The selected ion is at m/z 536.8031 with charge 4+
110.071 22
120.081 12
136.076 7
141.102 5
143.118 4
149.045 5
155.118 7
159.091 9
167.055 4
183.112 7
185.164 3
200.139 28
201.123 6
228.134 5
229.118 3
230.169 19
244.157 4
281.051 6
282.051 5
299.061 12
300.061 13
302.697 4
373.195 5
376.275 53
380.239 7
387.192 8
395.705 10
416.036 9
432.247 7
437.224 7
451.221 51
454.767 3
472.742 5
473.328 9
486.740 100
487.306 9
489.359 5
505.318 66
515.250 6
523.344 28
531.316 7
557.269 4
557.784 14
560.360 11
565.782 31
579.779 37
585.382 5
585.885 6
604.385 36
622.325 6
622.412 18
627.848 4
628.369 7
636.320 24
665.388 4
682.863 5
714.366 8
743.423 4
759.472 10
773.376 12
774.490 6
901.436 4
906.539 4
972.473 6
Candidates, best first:
* (tmt)-YGEGHQAWIVGIVEK(tmt) (0.99)
Mods: a TMT 6/10/11-plex tag on the N-terminus and a TMT 6/10/11-plex tag on K15 | Elemental formula: C94[13C]8H156N22[15N]2O26 | Calculated monoisotopic mass: 2143.1832 Da | Precursor error: +0.1 ppm | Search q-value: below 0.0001 | Taxon: Mus musculus | Residues whose order the peaks leave open: Y1-G4, I9-V10
Interpreted peaks:
110.071	imm(H)
136.076	imm(Y)
159.091	imm(W)
201.123	VE-CO internal
229.118	VE internal
230.169	cleaved tag
244.157	y2-H2O²⁺
302.697	y3²⁺
376.275	y1
387.192	b5²⁺
432.247	b2-H2O
451.221	b6²⁺
486.740	b7²⁺
487.306	y2-H2O
505.318	y2
579.779	b8²⁺
604.385	y3
636.320	b4
714.366	b11²⁺
773.376	b5
774.490	y5
901.436	b6
972.473	b7

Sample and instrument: The biological source of the sample is Mus musculus. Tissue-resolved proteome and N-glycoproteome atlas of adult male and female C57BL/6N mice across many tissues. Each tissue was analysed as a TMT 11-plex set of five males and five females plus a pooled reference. Protease for the digest: trypsin. Acquisition: HCD on Orbitrap Exploris 240.